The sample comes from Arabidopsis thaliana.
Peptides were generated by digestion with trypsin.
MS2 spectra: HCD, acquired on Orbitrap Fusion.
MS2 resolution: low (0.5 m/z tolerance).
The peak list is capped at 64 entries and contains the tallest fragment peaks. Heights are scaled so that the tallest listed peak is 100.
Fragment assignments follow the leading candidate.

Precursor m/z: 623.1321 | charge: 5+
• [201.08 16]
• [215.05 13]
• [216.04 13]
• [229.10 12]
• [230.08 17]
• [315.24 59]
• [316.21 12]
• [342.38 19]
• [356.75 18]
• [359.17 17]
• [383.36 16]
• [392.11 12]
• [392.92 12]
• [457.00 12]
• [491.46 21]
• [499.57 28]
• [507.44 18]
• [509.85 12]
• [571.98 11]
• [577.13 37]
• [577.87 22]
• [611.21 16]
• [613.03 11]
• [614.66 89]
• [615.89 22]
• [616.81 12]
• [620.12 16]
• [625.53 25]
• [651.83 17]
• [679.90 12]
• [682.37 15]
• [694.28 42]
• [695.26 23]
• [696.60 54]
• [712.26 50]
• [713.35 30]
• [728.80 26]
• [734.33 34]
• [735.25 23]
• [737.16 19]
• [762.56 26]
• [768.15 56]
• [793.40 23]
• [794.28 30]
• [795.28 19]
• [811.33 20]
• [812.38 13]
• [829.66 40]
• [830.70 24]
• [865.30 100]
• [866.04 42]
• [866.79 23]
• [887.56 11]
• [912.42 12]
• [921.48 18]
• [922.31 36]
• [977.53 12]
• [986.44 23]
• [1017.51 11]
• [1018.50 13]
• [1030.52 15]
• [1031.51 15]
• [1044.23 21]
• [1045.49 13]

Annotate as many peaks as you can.
* 315.24 = y3 +PAK
* 794.28 = y14²⁺
* 829.66 = y15²⁺ +A
* 865.30 = y16²⁺ +A
* 577.13 = y16³⁺
* 921.48 = y17²⁺ +I
* 986.44 = y18²⁺ +E
* 734.33 = y20³⁺ +ND
* 768.15 = y21³⁺ +T
* 230.08 = b2 +TQ
* 611.21 = b5 +HDE
* 712.26 = b6 +T
* 356.75 = b6²⁺
* 811.33 = b7 +V
* 912.42 = b8 +T
* 457.00 = b8²⁺
* 694.28 = b6-H2O
* 695.26 = b6-H2O+i
* 713.35 = b6+i
* 812.38 = b7+i

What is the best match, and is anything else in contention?
TQHDETVTNDEIAADLKEHVIKPVIPAK
How sure: confident, 99%
Competing matches: none

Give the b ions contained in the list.
b2, b5, b6, b7 and b8.

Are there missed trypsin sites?
Missed sites: 1, after K17.

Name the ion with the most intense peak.
The ion y16²⁺ accounts for m/z 865.30: the last 16 residues (AADLKEHVIKPVIPAK), charge 2+.